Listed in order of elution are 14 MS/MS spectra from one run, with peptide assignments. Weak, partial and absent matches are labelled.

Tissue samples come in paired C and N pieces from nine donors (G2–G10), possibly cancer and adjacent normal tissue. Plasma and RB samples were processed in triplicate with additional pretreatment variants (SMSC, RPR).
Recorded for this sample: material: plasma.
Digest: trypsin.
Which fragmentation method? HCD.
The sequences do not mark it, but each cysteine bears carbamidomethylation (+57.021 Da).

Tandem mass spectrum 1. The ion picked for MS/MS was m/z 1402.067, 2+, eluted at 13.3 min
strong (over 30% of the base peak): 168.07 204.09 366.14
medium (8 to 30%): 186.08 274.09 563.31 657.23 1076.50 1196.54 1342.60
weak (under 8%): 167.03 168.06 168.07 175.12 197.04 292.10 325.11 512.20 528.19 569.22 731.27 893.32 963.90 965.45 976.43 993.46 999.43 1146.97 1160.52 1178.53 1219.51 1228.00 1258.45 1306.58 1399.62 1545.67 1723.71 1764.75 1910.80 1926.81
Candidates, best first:
#1 NNSDISSTR with an N-glycan of about 1810 Da, composition not settled, 0.90
Fragment matches: HexNAc-2H2O at 168.07; y1 at 175.12; HexNAc-H2O at 186.08; HexNAc at 204.09; HexHexNAc at 366.14; HexHexNAcFuc at 512.20; Hex2HexNAc at 528.19; y5 at 563.31; Y0 at 993.46; Y1 at 1196.54; Y1+Fuc at 1342.60; Y2 at 1399.62; Y2+Fuc at 1545.67; Y4 at 1723.71

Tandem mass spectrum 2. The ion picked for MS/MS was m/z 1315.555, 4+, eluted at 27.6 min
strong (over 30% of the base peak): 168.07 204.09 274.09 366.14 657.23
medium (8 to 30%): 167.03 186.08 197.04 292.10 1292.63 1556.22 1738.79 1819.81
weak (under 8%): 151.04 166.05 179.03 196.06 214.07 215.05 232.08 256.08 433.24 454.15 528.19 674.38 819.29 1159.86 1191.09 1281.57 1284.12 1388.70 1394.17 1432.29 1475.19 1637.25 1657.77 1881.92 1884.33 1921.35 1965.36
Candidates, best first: no peptide assigned

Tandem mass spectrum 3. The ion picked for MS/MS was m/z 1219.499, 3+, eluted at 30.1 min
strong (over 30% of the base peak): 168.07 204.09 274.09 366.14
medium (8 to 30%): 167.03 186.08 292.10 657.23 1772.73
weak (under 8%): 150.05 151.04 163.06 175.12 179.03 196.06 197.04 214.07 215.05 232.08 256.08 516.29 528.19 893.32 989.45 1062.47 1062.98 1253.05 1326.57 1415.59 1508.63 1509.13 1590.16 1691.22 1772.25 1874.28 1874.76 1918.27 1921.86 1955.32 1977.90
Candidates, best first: unidentified

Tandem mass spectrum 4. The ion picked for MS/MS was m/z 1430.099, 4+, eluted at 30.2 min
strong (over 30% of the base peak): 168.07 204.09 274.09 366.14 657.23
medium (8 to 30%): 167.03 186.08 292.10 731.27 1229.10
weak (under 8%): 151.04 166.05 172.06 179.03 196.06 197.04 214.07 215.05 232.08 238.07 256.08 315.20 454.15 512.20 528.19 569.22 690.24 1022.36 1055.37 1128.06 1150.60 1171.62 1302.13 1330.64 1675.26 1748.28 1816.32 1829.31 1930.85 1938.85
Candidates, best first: not identified

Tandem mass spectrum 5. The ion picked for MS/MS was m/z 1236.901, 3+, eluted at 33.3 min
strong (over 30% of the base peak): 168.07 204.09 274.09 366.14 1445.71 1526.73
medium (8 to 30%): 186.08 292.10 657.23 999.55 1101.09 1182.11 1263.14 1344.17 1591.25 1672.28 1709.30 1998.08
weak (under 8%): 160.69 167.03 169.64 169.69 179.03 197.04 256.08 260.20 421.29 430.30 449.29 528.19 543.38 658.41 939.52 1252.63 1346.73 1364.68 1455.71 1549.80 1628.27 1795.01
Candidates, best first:
#1 VVLHPN[+1913.6770]YSQVDIGLIK, 0.90
Fragment matches: HexNAc-2H2O at 168.07; HexNAc-H2O at 186.08; HexNAc at 204.09; y2 at 260.20; NeuAc-H2O at 274.09; NeuAc at 292.10; HexHexNAc at 366.14; a4 at 421.29; y4 at 430.30; b4 at 449.29; Hex2HexNAc at 528.19; y5 at 543.38; HexHexNAcNeuAc at 657.23; y6 at 658.41; Y1²⁺ at 999.55; Y2²⁺ at 1101.09; Y3²⁺ at 1182.11; b11 at 1252.63; Y4²⁺ at 1263.14; Y5²⁺ at 1344.17; y12 at 1346.73; Y0 at 1795.01; Y1 at 1998.08

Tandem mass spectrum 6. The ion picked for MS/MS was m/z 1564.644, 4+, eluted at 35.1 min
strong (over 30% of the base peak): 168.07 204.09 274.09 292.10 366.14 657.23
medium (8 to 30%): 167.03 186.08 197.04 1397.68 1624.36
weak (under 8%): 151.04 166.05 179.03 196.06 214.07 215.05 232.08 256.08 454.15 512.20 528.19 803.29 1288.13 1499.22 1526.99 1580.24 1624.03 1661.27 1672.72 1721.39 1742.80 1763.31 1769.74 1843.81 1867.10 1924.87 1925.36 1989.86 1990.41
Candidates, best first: no confident match

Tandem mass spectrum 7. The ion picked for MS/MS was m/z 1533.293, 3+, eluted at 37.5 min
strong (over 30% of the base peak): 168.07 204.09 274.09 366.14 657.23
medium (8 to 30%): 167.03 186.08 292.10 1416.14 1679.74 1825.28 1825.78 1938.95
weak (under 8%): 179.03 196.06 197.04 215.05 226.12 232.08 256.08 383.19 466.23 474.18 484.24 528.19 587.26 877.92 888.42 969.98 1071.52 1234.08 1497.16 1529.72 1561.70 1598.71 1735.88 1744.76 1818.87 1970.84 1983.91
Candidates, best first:
#1 ALPQPQN[+2861.0001]VTSLLGCTH picked at isotope +1, 0.90
Fragment matches: HexNAc-2H2O at 168.07; HexNAc-H2O at 186.08; HexNAc at 204.09; internal-PQ at 226.12; NeuAc-H2O at 274.09; NeuAc at 292.10; HexHexNAc at 366.14; y4 at 474.18; Hex2HexNAc at 528.19; y5 at 587.26; HexHexNAcNeuAc at 657.23; y8 at 888.42; Y1²⁺ at 969.98; Y2²⁺ at 1071.52; Y0 at 1735.88; Y1 at 1938.95

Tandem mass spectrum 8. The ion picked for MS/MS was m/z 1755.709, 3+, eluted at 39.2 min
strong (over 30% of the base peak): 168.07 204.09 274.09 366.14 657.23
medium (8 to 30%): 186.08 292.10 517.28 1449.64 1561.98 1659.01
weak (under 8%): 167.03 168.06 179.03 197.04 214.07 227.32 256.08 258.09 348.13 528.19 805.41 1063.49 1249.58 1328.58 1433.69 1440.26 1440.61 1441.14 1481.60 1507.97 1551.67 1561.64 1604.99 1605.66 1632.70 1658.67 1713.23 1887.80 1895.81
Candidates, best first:
#1 ELPGVCN[+2569.9046]ETMMALWEECKPCLK, 0.90
Fragment matches: HexNAc-2H2O at 168.07; HexNAc-H2O at 186.08; HexNAc at 204.09; internal-PC at 258.09; NeuAc-H2O at 274.09; NeuAc at 292.10; HexHexNAc at 366.14; y4 at 517.28; Hex2HexNAc at 528.19; HexHexNAcNeuAc at 657.23; y6 at 805.41; y8 at 1063.49; y9 at 1249.58; y11 at 1433.69; Y1²⁺ at 1449.64; b14 at 1632.70; Y4²⁺ at 1713.23

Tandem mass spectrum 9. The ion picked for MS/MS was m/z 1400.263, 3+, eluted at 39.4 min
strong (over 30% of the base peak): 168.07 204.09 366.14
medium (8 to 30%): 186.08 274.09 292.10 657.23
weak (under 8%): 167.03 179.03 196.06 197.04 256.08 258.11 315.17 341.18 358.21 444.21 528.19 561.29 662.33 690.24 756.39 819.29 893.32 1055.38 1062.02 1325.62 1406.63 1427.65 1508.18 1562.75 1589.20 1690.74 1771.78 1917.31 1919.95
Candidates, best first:
#1 SVQEIQATFFYFTPN[+2278.8092]K, 0.90
Fragment matches: HexNAc-2H2O at 168.07; HexNAc-H2O at 186.08; HexNAc at 204.09; internal-QE at 258.11; NeuAc-H2O at 274.09; NeuAc at 292.10; b3 at 315.17; y3-NH3 at 341.18; y3 at 358.21; HexHexNAc at 366.14; b4 at 444.21; Hex2HexNAc at 528.19; HexHexNAcNeuAc at 657.23; b7 at 756.39; Y1²⁺ at 1062.02; Y4²⁺ at 1325.62; Y5²⁺ at 1406.63; b13 at 1562.75; Y0 at 1919.95

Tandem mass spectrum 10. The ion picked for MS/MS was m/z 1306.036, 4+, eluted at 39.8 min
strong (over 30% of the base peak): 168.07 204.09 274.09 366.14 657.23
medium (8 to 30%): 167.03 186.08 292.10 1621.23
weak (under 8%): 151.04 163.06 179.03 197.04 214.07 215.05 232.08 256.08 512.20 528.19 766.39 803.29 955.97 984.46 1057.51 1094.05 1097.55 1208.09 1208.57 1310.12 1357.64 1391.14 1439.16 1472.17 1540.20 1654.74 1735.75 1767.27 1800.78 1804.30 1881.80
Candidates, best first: not identified

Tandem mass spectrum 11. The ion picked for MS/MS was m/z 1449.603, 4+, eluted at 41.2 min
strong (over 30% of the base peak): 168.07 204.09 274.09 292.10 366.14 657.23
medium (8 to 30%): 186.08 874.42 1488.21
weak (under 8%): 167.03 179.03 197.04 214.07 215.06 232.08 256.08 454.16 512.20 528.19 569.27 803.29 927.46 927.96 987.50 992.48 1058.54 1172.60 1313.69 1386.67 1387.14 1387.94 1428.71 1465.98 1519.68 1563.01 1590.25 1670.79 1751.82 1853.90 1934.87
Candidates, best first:
#1 NISDGFDGIPDNVDAALALPAHSYSGR carrying about 3023 Da of N-glycan of unsettled composition, 0.90
Fragment matches: HexNAc-2H2O at 168.07; HexNAc-H2O at 186.08; HexNAc at 204.09; NeuAc-H2O at 274.09; NeuAc at 292.10; HexHexNAc at 366.14; Hex2HexNAc at 528.19; y5 at 569.27; HexHexNAcNeuAc at 657.23; y8 at 874.42; y18²⁺ at 927.46; y18²⁺ isotope at 927.96; y9 at 987.50; Y1³⁺ at 992.48; y10 at 1058.54; y13 at 1313.69; Y0²⁺ at 1386.67; Y1²⁺ at 1488.21; y18 at 1853.90

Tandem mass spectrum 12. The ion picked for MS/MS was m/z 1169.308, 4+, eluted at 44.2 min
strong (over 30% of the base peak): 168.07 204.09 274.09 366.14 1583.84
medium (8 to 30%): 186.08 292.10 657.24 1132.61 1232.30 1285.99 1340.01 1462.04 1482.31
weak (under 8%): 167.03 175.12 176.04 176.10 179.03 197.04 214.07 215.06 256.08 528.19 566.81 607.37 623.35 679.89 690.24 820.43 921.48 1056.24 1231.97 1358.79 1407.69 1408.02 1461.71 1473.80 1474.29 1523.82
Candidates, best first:
#1 LSLHRPALEDLLLGSEAN[+1710.5977]LTCTLTGLR, 0.90
Fragment matches: HexNAc-2H2O at 168.07; y1 at 175.12; HexNAc-H2O at 186.08; HexNAc at 204.09; NeuAc-H2O at 274.09; NeuAc at 292.10; HexHexNAc at 366.14; Hex2HexNAc at 528.19; b10²⁺ at 566.81; b5 at 607.37; b11²⁺ at 623.35; HexHexNAcNeuAc at 657.24; b12²⁺ at 679.89; y7 at 820.43; y8 at 921.48; Y1³⁺ at 1056.24; b10 at 1132.61; Y4³⁺ at 1231.97; Y4³⁺ isotope at 1232.30; Y5³⁺ at 1285.99; b12 at 1358.79; Y0²⁺ at 1482.31; Y1²⁺ at 1583.84

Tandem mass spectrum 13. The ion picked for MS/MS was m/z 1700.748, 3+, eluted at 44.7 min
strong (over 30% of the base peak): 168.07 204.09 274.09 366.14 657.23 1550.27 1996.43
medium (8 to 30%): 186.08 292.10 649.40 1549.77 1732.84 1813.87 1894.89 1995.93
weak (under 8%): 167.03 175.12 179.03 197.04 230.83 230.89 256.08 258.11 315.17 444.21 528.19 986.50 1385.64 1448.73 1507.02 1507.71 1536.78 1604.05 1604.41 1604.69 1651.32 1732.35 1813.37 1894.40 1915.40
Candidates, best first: not identified

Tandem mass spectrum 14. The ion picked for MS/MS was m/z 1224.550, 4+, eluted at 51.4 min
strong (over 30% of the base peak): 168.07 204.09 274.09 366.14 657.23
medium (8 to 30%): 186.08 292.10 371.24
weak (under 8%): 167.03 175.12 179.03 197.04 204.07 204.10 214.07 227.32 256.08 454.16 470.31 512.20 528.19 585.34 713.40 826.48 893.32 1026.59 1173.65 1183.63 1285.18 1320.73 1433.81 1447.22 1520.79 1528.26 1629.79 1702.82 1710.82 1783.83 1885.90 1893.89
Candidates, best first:
#1 VSNQTLSLFFTVLQDVPVR with an N-glycan of about 2732 Da, composition not settled, 0.90
Fragment matches: HexNAc-2H2O at 168.07; y1 at 175.12; HexNAc-H2O at 186.08; HexNAc at 204.09; NeuAc-H2O at 274.09; NeuAc at 292.10; HexHexNAc at 366.14; y3 at 371.24; y4 at 470.31; Hex2HexNAc at 528.19; y5 at 585.34; HexHexNAcNeuAc at 657.23; y6 at 713.40; y7 at 826.48; y9 at 1026.59; y10 at 1173.65; Y1²⁺ at 1183.63; Y2²⁺ at 1285.18; y11 at 1320.73; y12 at 1433.81; Y4²⁺ at 1447.22; Y5²⁺ at 1528.26